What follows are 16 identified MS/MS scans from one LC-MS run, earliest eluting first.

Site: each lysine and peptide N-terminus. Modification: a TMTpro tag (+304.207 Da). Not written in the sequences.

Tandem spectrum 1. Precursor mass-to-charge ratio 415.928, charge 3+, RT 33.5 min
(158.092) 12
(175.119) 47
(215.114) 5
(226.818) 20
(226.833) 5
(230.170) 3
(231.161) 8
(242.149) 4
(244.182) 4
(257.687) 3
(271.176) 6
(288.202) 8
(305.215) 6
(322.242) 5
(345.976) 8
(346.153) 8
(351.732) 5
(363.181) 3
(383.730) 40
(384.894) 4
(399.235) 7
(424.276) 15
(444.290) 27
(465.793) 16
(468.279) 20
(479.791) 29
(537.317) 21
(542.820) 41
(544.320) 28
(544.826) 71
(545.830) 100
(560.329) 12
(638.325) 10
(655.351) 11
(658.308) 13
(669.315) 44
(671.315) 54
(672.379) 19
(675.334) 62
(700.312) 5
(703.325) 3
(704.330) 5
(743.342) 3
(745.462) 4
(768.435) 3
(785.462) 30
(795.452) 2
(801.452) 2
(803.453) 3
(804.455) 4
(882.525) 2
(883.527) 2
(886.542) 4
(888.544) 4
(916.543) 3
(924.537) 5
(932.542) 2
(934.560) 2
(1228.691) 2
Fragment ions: 175.119 [y1 +R] | 288.202 [y2 +L] | 544.320 [y4 +QQ] | 672.379 [y5 +Q] | 785.462 [y6 +L] | 231.161 [b1^2 +R] | 351.732 [b3^2 +LQ] | 479.791 [b5^2 +QQ] | 158.092 [y1-NH3] | 271.176 [y2-NH3] | 399.235 [y3-NH3] | 655.351 [y5-NH3] | 768.435 [y6-NH3] | 305.215 [tag ion]
Putative peptide: RLQQQLR
Certainty: highly likely
Not ruled out: none in contention
PTMs: only the fixed ones

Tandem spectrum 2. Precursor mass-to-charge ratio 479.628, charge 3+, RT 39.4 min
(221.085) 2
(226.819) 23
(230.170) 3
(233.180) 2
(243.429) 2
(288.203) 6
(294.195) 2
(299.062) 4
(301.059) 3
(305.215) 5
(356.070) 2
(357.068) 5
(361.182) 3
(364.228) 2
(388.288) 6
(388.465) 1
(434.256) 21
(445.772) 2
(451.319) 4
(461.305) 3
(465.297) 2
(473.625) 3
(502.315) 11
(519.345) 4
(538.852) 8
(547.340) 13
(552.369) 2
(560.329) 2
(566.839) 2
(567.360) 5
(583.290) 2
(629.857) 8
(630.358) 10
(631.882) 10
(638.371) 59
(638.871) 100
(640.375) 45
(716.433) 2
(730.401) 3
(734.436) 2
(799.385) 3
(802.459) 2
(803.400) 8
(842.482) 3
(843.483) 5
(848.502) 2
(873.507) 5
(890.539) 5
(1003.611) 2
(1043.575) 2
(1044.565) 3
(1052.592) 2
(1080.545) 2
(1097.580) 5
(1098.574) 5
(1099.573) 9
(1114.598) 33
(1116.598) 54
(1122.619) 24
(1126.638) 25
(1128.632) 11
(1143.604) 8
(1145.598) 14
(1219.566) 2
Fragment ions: 361.182 [y3 +GER] | 890.539 [y5 +PK] | 445.772 [y5^2] | 1003.611 [y6 +L] | 502.315 [y6^2] | 434.256 [b1 +E] | 547.340 [b2 +L] | 538.852 [b4^2 +PK] | 567.360 [b5^2 +G] | 631.882 [b6^2 +E] | 873.507 [y5-NH3] | 519.345 [a2] | 473.625 [precursor-H2O^3] | 305.215 [tag ion]
Putative peptide: ELPKGER
Certainty: highly likely
Not ruled out: none in contention
PTMs: only the fixed ones

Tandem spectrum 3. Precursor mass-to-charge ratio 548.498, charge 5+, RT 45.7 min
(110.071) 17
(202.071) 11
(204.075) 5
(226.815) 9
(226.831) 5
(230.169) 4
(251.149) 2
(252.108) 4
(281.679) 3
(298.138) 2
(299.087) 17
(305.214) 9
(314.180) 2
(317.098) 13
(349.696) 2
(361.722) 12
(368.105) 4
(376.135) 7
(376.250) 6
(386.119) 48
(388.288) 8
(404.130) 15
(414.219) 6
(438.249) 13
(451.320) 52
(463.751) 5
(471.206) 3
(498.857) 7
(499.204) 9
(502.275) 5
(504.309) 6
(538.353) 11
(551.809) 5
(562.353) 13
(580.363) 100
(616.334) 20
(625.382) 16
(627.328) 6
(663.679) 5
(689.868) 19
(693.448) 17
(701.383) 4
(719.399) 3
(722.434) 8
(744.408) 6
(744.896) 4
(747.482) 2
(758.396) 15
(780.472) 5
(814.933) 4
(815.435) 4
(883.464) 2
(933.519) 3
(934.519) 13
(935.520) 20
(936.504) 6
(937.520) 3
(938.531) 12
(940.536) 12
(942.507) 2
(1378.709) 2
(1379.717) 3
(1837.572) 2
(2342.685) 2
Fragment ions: 451.320 [y1 +K] | 538.353 [y2 +S] | 625.382 [y3 +S] | 722.434 [y4 +P] | 361.722 [y4^2] | 438.249 [b5^2] | 502.275 [b6^2 +Q] | 551.809 [b7^2 +V] | 616.334 [b8^2 +E] | 689.868 [b9^2 +F] | 758.396 [b10^2 +H] | 814.933 [b11^2 +L] | 883.464 [b12^2 +H] | 627.328 [b13^3 +N] | 110.071 [Imm-H] | 305.214 [tag ion] | 815.435 [b11^2 iso1]
Putative peptide: IREGDQVEFHLHNHPSSK
Certainty: almost certain
Not ruled out: none in contention
PTMs: only the fixed ones

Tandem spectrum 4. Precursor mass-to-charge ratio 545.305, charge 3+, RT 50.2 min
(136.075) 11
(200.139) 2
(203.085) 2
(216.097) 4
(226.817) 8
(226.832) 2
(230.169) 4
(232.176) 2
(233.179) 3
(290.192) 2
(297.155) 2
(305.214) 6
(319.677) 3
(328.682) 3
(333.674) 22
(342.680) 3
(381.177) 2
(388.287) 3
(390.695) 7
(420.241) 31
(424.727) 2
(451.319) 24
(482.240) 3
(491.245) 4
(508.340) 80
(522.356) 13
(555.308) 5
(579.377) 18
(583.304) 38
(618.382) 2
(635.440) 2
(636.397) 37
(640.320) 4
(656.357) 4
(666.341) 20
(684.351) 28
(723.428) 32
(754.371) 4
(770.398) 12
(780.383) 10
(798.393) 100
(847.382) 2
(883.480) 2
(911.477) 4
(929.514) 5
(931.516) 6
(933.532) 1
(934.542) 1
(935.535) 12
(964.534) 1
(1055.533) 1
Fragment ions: 451.319 [y1 +K] | 508.340 [y2 +G] | 579.377 [y3 +A] | 290.192 [y3^2] | 636.397 [y4 +G] | 723.428 [y5 +S] | 420.241 [b1 +D] | 583.304 [b2 +Y] | 684.351 [b3 +T] | 798.393 [b4 +N] | 911.477 [b5 +I] | 1055.533 [b7 +SG] | 933.532 [y7-NH3] | 666.341 [b3-H2O] | 780.383 [b4-H2O] | 555.308 [a2] | 656.357 [a3] | 770.398 [a4] | 883.480 [a5] | 216.097 [TN internal] | 136.075 [Imm-Y] | 305.214 [tag ion]
Putative peptide: DYTNISGAGK
Certainty: almost certain
Not ruled out: none in contention
PTMs: only the fixed ones

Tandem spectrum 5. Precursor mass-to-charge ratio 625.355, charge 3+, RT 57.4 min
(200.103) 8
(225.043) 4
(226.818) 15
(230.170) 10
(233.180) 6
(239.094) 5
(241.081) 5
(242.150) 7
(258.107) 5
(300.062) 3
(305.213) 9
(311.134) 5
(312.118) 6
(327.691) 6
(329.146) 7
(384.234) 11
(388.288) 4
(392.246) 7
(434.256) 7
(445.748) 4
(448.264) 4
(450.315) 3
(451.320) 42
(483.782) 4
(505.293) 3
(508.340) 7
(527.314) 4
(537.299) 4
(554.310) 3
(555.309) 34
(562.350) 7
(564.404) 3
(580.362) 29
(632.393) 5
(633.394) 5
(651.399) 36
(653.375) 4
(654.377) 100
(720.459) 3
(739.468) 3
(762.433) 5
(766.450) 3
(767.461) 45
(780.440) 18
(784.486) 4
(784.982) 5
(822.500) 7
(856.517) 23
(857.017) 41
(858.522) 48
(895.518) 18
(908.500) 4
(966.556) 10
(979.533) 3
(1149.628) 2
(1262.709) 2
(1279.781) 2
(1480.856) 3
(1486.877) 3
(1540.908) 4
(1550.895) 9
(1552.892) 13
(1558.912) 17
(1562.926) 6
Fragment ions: 451.320 [y1 +K] | 580.362 [y2 +E] | 651.399 [y3 +A] | 780.440 [y4 +E] | 908.500 [y5 +Q] | 979.533 [y6 +A] | 392.246 [b1 +S] | 555.309 [b2 +Y] | 654.377 [b3 +V] | 767.461 [b4 +L] | 895.518 [b5 +Q] | 966.556 [b6 +A] | 562.350 [y2-H2O] | 633.394 [y3-H2O] | 762.433 [y4-H2O] | 445.748 [y5-H2O^2] | 537.299 [b2-H2O] | 527.314 [a2] | 739.468 [a4] | 200.103 [QA internal] | 242.150 [LQ internal] | 258.107 [QE internal] | 311.134 [AQE-H2O internal] | 329.146 [AQE internal] | 305.213 [tag ion]
Putative peptide: SYVLQAQEAEK
Certainty: almost certain
Not ruled out: none in contention
PTMs: only the fixed ones

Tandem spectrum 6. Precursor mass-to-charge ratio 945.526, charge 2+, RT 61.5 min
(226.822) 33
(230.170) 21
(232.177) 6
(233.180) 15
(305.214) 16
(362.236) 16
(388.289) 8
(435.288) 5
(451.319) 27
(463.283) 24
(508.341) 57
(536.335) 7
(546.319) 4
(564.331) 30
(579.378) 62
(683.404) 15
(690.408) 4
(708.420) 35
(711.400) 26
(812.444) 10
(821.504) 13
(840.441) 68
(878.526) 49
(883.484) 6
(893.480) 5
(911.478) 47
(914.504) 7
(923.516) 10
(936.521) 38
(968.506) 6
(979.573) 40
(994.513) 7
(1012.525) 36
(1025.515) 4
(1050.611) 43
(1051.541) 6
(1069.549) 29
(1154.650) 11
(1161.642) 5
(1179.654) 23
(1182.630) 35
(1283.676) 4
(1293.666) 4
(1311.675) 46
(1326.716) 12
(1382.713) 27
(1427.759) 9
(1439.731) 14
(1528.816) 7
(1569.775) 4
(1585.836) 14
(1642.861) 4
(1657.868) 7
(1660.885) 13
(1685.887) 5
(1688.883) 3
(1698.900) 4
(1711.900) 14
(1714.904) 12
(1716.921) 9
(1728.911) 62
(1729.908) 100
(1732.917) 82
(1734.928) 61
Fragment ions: 451.319 [y1 +K] | 508.341 [y2 +G] | 579.378 [y3 +A] | 708.420 [y4 +E] | 821.504 [y5 +L] | 878.526 [y6 +G] | 979.573 [y7 +T] | 1050.611 [y8 +A] | 1179.654 [y9 +E] | 1326.716 [y10 +F] | 1427.759 [y11 +T] | 1528.816 [y12 +T] | 362.236 [b1 +G] | 463.283 [b2 +T] | 564.331 [b3 +T] | 711.400 [b4 +F] | 840.441 [b5 +E] | 911.478 [b6 +A] | 1012.525 [b7 +T] | 1069.549 [b8 +G] | 1182.630 [b9 +L] | 1311.675 [b10 +E] | 1382.713 [b11 +A] | 1439.731 [b12 +G] | 690.408 [y4-H2O] | 1161.642 [y9-H2O] | 546.319 [b3-H2O] | 994.513 [b7-H2O] | 1051.541 [b8-H2O] | 1293.666 [b10-H2O] | 435.288 [a2] | 536.335 [a3] | 683.404 [a4] | 812.444 [a5] | 883.484 [a6] | 1283.676 [a10] | 936.521 [precursor-H2O^2] | 305.214 [tag ion]
Putative peptide: GTTFEATGLEAGK
Certainty: almost certain
Not ruled out: none in contention
PTMs: only the fixed ones

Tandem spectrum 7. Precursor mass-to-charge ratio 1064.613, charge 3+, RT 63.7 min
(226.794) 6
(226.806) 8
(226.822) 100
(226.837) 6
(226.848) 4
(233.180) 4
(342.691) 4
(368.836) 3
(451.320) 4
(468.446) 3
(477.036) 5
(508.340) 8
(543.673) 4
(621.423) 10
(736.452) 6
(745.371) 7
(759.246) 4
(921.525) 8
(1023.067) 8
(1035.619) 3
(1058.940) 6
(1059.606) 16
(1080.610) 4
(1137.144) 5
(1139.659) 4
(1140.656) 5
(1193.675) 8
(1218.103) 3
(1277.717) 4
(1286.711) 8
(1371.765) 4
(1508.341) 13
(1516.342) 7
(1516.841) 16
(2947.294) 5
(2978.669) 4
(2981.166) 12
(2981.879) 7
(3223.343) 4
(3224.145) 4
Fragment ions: 451.320 [y1 +K] | 508.340 [y2 +G] | 621.423 [y3 +L] | 736.452 [y4 +D] | 921.525 [y6 +NA] | 1139.659 [b5] | 1023.067 [b10^2] | 1058.940 [precursor-NH3^3] | 1140.656 [b5 iso1]
Putative peptide: EGKTDKETNEILNADLGK
Certainty: highly likely
Not ruled out: none in contention
PTMs: only the fixed ones

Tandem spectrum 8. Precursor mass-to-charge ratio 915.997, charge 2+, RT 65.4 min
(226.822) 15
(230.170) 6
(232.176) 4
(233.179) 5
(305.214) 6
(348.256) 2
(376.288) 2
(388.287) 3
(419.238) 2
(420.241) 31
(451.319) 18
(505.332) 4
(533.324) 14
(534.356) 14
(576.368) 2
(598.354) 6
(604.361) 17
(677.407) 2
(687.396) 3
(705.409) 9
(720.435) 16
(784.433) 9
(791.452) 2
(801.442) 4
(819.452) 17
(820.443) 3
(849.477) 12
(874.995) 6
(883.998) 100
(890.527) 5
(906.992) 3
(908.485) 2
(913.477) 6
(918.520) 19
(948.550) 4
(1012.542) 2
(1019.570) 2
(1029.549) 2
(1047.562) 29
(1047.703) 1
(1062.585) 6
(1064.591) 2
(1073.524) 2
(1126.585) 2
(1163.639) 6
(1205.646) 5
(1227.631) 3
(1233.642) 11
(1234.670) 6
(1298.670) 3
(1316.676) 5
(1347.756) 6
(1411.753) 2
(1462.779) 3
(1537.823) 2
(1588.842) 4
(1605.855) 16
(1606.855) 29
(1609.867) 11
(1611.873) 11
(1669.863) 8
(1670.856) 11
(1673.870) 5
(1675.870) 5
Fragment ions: 451.319 [y1 +K] | 598.354 [y2 +M[+15.9949]] | 784.433 [y3 +W] | 913.477 [y4 +E] | 1012.542 [y5 +V] | 1126.585 [y6 +N] | 1227.631 [y7 +T] | 1298.670 [y8 +A] | 1411.753 [y9 +I] | 420.241 [b1 +D] | 533.324 [b2 +I] | 604.361 [b3 +A] | 705.409 [b4 +T] | 819.452 [b5 +N] | 918.520 [b6 +V] | 1047.562 [b7 +E] | 1233.642 [b8 +W] | 534.356 [y2-CH4SO] | 720.435 [y3-CH4SO] | 849.477 [y4-CH4SO] | 948.550 [y5-CH4SO] | 1062.585 [y6-CH4SO] | 1163.639 [y7-CH4SO] | 1234.670 [y8-CH4SO] | 1347.756 [y9-CH4SO] | 687.396 [b4-H2O] | 801.442 [b5-H2O] | 1029.549 [b7-H2O] | 1316.676 [b9-CH4SO] | 505.332 [a2] | 576.368 [a3] | 791.452 [a5] | 890.527 [a6] | 1019.570 [a7] | 1205.646 [a8] | 883.998 [precursor-CH4SO^2] | 906.992 [precursor-H2O^2] | 305.214 [tag ion]
Putative peptide: DIATNVEWM[+15.9949]K
Certainty: almost certain
Not ruled out: none in contention
PTMs: oxidation on M9

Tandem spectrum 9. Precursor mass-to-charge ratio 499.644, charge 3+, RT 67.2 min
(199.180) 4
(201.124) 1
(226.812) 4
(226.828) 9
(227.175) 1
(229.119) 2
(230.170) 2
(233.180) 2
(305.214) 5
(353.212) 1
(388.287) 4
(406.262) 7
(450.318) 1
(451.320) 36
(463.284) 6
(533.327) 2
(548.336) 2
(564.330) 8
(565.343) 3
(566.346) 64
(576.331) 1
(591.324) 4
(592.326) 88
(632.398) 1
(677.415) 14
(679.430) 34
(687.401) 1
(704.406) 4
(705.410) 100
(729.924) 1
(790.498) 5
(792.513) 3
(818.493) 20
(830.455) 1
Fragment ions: 451.320 [y1 +K] | 566.346 [y2 +D] | 679.430 [y3 +L] | 792.513 [y4 +I] | 406.262 [b1 +T] | 463.284 [b2 +G] | 592.326 [b3 +E] | 705.410 [b4 +L] | 818.493 [b5 +I] | 548.336 [y2-H2O] | 687.401 [b4-H2O] | 564.330 [a3] | 677.415 [a4] | 790.498 [a5] | 199.180 [LI-CO internal] | 201.124 [LD-CO internal] | 227.175 [LI internal] | 229.119 [LD internal] | 305.214 [tag ion]
Putative peptide: TGELILDK
Certainty: almost certain
Not ruled out: none in contention
PTMs: only the fixed ones

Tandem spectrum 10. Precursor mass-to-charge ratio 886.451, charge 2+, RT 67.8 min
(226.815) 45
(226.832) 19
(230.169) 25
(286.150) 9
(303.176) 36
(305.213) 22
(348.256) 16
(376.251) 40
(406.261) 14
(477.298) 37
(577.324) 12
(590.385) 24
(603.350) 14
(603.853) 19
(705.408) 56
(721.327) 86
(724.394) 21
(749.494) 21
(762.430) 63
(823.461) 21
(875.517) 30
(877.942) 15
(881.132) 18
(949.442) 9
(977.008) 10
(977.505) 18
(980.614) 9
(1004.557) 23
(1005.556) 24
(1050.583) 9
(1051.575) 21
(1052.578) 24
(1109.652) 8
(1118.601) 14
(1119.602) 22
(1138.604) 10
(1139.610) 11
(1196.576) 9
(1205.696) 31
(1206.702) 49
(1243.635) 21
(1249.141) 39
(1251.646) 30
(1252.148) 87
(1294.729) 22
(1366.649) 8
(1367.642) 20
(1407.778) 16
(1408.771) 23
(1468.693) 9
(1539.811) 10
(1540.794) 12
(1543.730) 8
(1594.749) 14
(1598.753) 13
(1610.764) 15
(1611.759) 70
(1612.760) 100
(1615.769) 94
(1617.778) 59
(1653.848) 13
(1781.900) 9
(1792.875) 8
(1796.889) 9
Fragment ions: 303.176 [y2 +QR] | 721.327 [y6] | 949.442 [y8 +ID] | 1366.649 [y12] | 406.261 [b1 +T] | 577.324 [b3 +GN] | 724.394 [b4 +F] | 823.461 [b5 +V] | 1051.575 [b7 +ID] | 1138.604 [b8 +S] | 286.150 [y2-NH3] | 877.942 [precursor-NH3^2] | 305.213 [tag ion] | 1052.578 [b7 iso1] | 1139.610 [b8 iso1]
Putative peptide: TGNFVIDSMAEQR
Certainty: almost certain
Not ruled out: none in contention
PTMs: only the fixed ones
Likely also present: ATIDGLENMNSPEMVAAKR/3 at m/z 885.81, with 477.298 [b2] | 590.385 [b3] | 705.408 [b4] | 749.494 [y4] | 762.430 [b5] | 875.517 [b6] | 1004.557 [b7] | 1118.601 [b8] | 1205.696 [y8]

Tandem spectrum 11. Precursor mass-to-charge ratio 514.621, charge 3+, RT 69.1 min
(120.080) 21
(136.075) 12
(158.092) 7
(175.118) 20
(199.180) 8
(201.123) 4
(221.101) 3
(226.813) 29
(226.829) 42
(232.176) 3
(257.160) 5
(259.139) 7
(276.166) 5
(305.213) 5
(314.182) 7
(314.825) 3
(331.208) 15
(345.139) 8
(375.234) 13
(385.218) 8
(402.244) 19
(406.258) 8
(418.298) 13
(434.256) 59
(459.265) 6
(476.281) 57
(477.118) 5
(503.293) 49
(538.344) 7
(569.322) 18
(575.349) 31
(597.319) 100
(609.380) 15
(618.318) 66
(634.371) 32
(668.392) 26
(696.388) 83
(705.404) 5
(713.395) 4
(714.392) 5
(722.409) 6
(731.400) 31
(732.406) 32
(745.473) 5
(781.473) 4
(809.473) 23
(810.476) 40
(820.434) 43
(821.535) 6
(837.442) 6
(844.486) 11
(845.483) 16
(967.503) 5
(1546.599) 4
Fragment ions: 175.118 [y1 +R] | 276.166 [y2 +T] | 375.234 [y3 +V] | 476.281 [y4 +T] | 575.349 [y5 +V] | 837.442 [y7 +DF] | 418.298 [b1 +L] | 634.371 [b3 +TD] | 705.404 [b4 +A] | 820.434 [b5 +D] | 967.503 [b6 +F] | 158.092 [y1-NH3] | 259.139 [y2-NH3] | 120.080 [Imm-F] | 305.213 [tag ion]
Putative peptide: LTDADFVTVTR
Certainty: almost certain
Not ruled out: none in contention
PTMs: only the fixed ones
Likely also present: EYVLIDTAGVR/3 at m/z 513.96, with 331.208 [y3] | 402.244 [y4] | 503.293 [y5] | 597.319 [b2] | 618.318 [y6] | 696.388 [b3] | 731.400 [y7] | 809.473 [b4] | 844.486 [y8]

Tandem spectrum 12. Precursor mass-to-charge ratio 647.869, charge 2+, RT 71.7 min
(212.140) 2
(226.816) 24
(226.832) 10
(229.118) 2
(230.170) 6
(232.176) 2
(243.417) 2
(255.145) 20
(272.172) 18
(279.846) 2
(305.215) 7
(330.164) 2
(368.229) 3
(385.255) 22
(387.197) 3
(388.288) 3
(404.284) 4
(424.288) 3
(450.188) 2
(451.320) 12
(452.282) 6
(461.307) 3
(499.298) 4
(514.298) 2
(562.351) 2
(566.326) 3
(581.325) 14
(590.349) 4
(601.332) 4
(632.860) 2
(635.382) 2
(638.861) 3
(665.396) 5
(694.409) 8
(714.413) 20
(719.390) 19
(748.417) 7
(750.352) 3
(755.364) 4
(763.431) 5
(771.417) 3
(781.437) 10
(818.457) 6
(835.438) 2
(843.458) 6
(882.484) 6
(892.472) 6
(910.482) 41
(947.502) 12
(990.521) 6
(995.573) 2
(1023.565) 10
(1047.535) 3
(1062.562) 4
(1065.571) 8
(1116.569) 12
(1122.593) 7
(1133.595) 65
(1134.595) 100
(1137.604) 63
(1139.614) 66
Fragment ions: 272.172 [y2 +PR] | 385.255 [y3 +I] | 514.298 [y4 +E] | 601.332 [y5 +S] | 714.413 [y6 +L] | 843.458 [y7 +E] | 452.282 [b1 +F] | 581.325 [b2 +E] | 694.409 [b3 +L] | 781.437 [b4 +S] | 910.482 [b5 +E] | 1023.565 [b6 +I] | 255.145 [y2-NH3] | 368.229 [y3-NH3] | 763.431 [b4-H2O] | 892.472 [b5-H2O] | 424.288 [a1] | 882.484 [a5] | 995.573 [a6] | 638.861 [precursor-H2O^2] | 330.164 [ELS internal] | 305.215 [tag ion]
Putative peptide: FELSEIPR
Certainty: almost certain
Not ruled out: none in contention
PTMs: only the fixed ones

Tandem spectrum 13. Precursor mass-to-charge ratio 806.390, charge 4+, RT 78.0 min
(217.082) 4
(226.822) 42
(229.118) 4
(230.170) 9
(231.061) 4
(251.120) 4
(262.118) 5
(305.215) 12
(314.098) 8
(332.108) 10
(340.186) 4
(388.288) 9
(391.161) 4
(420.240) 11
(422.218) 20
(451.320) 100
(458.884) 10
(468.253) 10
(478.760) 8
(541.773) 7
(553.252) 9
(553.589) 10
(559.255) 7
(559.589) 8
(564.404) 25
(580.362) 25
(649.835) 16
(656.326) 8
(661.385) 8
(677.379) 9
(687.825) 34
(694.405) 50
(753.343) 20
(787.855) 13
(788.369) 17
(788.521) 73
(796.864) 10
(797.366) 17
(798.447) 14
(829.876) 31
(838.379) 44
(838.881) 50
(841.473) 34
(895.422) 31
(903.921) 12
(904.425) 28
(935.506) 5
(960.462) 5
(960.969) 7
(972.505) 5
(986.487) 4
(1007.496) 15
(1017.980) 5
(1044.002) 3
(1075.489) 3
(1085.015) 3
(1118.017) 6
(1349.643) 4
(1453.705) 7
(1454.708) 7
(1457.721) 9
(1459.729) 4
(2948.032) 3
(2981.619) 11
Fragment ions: 451.320 [y1 +K] | 580.362 [y2 +E] | 694.405 [y3 +N] | 841.473 [y4 +F] | 972.505 [y5 +M] | 420.240 [b1 +D] | 661.385 [b4 +AGI] | 798.447 [b5 +H] | 935.506 [b6 +H] | 468.253 [b6^2] | 541.773 [b7^2 +M[+15.9949]] | 687.825 [b9^2 +YE] | 458.884 [b9^3] | 753.343 [b10^2 +M] | 796.864 [b11^2 +S] | 903.921 [b13^2 +TL] | 960.462 [b14^2 +I] | 1017.980 [b15^2 +D] | 1075.489 [b16^2 +D] | 677.379 [y3-NH3] | 787.855 [b11-H2O^2] | 838.379 [b12-H2O^2] | 217.082 [DT internal] | 229.118 [ID internal] | 231.061 [DD internal] | 262.118 [FN internal] | 314.098 [DDT-H2O internal] | 332.108 [DDT internal] | 391.161 [FNE internal] | 305.215 [tag ion] | 797.366 [b11^2 iso1] | 838.881 [b12-H2O^2 iso1] | 960.969 [b14^2 iso1]
Putative peptide: DAGIHHM[+15.9949]YEMSTLIDDTMFNEK
Certainty: almost certain
Not ruled out: none in contention
PTMs: oxidation on M7

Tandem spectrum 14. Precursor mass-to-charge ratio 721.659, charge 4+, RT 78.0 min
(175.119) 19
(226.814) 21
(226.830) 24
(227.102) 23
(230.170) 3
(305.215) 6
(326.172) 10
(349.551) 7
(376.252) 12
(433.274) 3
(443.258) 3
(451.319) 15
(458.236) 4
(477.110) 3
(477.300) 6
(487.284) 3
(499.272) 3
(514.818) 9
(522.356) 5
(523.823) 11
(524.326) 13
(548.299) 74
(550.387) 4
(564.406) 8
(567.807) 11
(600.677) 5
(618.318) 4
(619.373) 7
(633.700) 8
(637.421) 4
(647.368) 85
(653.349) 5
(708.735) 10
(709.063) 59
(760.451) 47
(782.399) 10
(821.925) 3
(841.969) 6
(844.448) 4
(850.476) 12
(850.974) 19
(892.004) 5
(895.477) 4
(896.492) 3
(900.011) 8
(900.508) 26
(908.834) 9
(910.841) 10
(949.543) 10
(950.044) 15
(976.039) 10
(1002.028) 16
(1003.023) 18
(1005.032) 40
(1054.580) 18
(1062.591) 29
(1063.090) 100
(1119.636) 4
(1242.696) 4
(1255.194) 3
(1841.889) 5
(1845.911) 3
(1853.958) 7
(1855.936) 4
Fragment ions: 175.119 [y1 +R] | 458.236 [y4 +PAD] | 523.823 [y6^2 +KR] | 349.551 [y6^3] | 850.476 [y12^2] | 900.011 [y13^2 +V] | 949.543 [y14^2 +V] | 1062.591 [y16^2 +PE] | 708.735 [y16^3] | 376.252 [b1 +A] | 433.274 [b2 +G] | 548.299 [b3 +D] | 647.368 [b4 +V] | 760.451 [b5 +I] | 514.818 [y6-H2O^2] | 841.969 [y12-NH3^2] | 619.373 [a4] | 326.172 [PEV internal] | 653.349 [PEVVEV internal] | 305.215 [tag ion] | 524.326 [y6^2 iso1] | 850.974 [y12^2 iso1] | 950.044 [y14^2 iso1]
Putative peptide: AGDVIPEVVEVVNPDKRPADR
Certainty: almost certain
Not ruled out: none in contention
PTMs: only the fixed ones

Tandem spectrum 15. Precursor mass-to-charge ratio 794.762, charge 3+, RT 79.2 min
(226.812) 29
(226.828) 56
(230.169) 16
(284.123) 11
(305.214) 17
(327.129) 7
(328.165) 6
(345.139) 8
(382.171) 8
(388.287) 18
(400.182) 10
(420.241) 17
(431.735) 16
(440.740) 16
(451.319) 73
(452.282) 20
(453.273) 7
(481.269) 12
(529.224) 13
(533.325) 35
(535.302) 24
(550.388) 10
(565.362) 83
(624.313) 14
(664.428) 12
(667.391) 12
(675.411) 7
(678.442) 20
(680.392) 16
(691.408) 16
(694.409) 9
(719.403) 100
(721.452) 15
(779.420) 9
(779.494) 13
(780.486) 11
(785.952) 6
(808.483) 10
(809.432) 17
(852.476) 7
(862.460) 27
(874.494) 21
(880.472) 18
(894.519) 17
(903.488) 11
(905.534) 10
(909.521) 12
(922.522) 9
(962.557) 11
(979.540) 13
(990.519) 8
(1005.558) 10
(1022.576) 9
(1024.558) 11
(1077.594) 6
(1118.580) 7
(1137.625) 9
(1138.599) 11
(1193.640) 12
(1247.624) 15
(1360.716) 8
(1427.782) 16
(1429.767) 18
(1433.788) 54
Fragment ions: 451.319 [y1 +K] | 565.362 [y2 +N] | 678.442 [y3 +I] | 779.494 [y4 +T] | 894.519 [y5 +D] | 1022.576 [y6 +Q] | 420.241 [b1 +D] | 533.325 [b2 +I] | 719.403 [b3 +W] | 903.488 [b5 +PS] | 990.519 [b6 +S] | 1118.580 [b7 +Q] | 1247.624 [b8 +E] | 1360.716 [b9 +I] | 1005.558 [y6-NH3] | 691.408 [a3] | 327.129 [SQE-H2O internal] | 345.139 [SQE internal] | 400.182 [PSSQ internal] | 529.224 [PSSQE internal] | 305.214 [tag ion]
Putative peptide: DIWPSSQEIQDTINK
Certainty: almost certain
Not ruled out: none in contention
PTMs: only the fixed ones

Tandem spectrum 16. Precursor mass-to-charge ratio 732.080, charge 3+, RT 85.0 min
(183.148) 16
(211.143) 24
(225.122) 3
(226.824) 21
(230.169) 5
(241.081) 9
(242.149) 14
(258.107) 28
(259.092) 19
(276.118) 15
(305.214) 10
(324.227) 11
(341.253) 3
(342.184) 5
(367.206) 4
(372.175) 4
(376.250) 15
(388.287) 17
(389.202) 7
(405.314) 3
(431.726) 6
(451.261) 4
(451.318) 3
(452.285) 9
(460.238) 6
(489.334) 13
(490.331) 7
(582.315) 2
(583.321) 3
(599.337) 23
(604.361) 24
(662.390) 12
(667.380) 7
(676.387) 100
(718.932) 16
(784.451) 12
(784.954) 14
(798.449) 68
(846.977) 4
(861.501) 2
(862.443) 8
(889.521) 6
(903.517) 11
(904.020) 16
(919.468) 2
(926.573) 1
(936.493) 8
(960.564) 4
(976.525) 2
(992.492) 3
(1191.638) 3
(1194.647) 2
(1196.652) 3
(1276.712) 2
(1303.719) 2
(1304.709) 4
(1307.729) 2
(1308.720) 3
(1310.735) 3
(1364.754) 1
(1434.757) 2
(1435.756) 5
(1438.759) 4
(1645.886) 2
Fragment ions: 276.118 [y2 +QE] | 389.202 [y3 +L] | 599.337 [y5 +PL] | 376.250 [b1 +A] | 489.334 [b2 +L] | 604.361 [b3 +D] | 862.443 [b5 +EE] | 919.468 [b6 +G] | 676.387 [b7^2 +K] | 798.449 [b9^2 +LM] | 846.977 [b10^2 +P] | 903.517 [b11^2 +L] | 258.107 [y2-H2O] | 259.092 [y2-NH3] | 372.175 [y3-NH3] | 582.315 [y5-NH3] | 667.380 [b7-H2O^2] | 183.148 [PL-CO internal] | 211.143 [PL internal] | 242.149 [LQ internal] | 324.227 [PLL internal] | 342.184 [LMP internal] | 452.285 [PLLQ internal] | 490.331 [GK internal] | 305.214 [tag ion] | 904.020 [b11^2 iso1]
Putative peptide: ALDEEGKLMPLLQE
Certainty: almost certain
Not ruled out: none in contention
PTMs: only the fixed ones

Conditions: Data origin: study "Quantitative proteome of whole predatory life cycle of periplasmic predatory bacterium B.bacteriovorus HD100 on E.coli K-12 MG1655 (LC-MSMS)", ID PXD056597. Organism: Bdellovibrio bacteriovorus HD100. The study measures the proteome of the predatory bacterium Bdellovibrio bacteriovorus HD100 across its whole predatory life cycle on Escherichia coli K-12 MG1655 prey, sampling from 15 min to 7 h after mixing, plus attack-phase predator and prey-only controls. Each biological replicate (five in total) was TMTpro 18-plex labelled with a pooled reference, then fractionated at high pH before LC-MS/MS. Cell pellets boiled in SDS/DTT, SP3 cleanup, trypsin digestion, TMTpro 18-plex labelling with pooled reference, high-pH reversed-phase prefractionation into 9 pools, nano-LC C18 DDA on Orbitrap with HCD. Peptides were produced with trypsin as the protease. The spectra were recorded on Orbitrap Fusion Lumos.